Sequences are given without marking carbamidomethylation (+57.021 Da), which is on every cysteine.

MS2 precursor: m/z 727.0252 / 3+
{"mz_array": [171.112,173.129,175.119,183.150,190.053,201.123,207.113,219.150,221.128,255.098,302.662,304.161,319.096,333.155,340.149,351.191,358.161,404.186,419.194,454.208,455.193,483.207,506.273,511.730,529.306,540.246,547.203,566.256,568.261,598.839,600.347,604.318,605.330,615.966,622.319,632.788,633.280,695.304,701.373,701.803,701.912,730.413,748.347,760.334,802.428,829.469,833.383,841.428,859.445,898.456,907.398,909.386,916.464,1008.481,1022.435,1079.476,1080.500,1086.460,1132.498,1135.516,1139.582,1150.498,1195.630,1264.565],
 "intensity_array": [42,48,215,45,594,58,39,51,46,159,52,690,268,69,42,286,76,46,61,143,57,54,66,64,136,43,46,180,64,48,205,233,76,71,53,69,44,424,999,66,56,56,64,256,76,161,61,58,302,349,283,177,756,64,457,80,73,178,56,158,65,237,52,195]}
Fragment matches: {"175.119": "y1+ +R", "604.318": "y5+", "302.662": "y5++", "701.373": "y6+ +P", "351.191": "y6++", "802.428": "y7+ +T", "859.445": "y8+ +G", "916.464": "y9+ +G", "333.155": "b3+ +FGQ", "404.186": "b4+ +A", "909.386": "b9+", "1079.476": "b11+ +IG", "1150.498": "b12+ +A", "841.428": "y8-H2O+", "898.456": "y9-H2O+", "506.273": "y10-H2O++", "1139.582": "y12-H2O+", "1132.498": "b12-H2O+", "171.112": "GI internal"}
Possible sequences:
#1 FGQAATM(ox)EGIGAIGGTPPAFNR - 99%
PTMs: oxidation on M7; Monoisotopic mass: 2178.0528 Da; Mass error: +0.5 ppm; Intensity explained: 40%; Cleavages seen: 11 of 21; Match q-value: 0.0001; Measured neutral mass: 2178.054 Da; Stretches of unproven order: F1-Q3, A5-G9, I10-G11, P18-N21

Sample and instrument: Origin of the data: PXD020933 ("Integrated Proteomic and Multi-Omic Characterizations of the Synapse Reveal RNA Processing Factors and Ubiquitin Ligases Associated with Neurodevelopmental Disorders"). The study's record names Homo sapiens and Mus musculus. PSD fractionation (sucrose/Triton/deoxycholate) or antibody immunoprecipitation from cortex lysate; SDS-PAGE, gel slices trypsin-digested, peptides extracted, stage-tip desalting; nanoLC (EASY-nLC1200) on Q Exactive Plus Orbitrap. Recorded for this sample: material: fetal cortex; time: third trimester; extract: postsynaptic density fraction. The digesting enzyme was trypsin. Precursors were fragmented using HCD.